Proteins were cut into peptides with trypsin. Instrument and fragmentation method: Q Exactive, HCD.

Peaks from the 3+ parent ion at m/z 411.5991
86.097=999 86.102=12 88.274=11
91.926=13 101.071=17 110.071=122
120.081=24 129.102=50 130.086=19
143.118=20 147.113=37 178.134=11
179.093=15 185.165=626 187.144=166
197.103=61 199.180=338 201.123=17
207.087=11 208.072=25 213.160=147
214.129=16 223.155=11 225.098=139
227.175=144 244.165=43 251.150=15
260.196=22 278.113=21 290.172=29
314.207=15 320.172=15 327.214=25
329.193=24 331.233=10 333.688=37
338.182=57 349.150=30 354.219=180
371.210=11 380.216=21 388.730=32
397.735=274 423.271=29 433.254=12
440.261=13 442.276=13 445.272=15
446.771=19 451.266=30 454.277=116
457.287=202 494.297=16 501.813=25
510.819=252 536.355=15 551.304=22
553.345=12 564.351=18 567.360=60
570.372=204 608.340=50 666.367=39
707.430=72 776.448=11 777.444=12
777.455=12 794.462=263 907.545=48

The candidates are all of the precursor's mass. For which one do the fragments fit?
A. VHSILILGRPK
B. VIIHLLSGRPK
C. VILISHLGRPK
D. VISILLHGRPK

C
b and y ions with a match: 5 for A, 8 for B, 13 for C and 8 for D.

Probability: 0.99
Peaks accounted for: immonium L/I at 86.097 | a(2) at 185.165 | internal IL-CO at 199.180 | y(7) 2+ at 397.735 | y(7) at 794.462 | y(9) 2+ at 510.819 | y(5) at 570.372 | y(4) at 457.287 | y(6) 2+ at 354.219 | b(2) at 213.160 | internal IL at 227.175 | internal SH at 225.098 | immonium H at 110.071 | y(8) 2+ at 454.277 | y(6) at 707.430 | internal SH-CO at 197.103 | y(10) 2+ at 567.360 | internal ISH at 338.182 | y(1)-H2O at 129.102 | y(8) at 907.545 | y(2) at 244.165 | y(1) at 147.113 | y(7)-H2O 2+ at 388.730 | internal LISH at 451.266 | y(9)-H2O 2+ at 501.813 | internal LGR at 327.214 | y(1)-NH3 at 130.086 | internal IS at 201.123 | internal GR at 214.129 | internal HL at 251.150 | internal ISH-H2O at 320.172 | y(8)-H2O 2+ at 445.272 | internal LIS at 314.207 | y(4)-NH3 at 440.261 | y(5)-NH3 at 553.345 | internal HL-CO at 223.155 | internal SH-H2O at 207.087 | y(7)-H2O at 776.448